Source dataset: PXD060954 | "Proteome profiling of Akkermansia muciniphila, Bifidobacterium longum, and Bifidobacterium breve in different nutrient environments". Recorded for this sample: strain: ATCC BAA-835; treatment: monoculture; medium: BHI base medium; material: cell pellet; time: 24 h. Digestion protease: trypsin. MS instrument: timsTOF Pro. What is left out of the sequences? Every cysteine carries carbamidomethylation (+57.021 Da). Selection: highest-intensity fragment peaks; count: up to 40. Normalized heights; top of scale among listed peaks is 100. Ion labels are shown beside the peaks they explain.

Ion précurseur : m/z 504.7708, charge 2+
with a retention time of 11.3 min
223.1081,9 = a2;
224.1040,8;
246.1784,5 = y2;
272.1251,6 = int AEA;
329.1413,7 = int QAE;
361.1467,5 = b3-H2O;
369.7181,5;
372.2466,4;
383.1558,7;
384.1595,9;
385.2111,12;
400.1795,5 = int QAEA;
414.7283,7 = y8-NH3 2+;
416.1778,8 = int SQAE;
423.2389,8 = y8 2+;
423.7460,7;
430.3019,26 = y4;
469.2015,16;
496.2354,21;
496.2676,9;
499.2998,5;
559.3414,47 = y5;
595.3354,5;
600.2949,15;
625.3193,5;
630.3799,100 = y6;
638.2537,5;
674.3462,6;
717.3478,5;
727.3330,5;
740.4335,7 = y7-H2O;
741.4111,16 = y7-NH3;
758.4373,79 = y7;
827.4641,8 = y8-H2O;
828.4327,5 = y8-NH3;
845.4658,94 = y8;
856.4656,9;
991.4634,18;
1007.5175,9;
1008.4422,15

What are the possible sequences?
YSQAEALVK
Assignment confidence: 0.99
Other candidates: none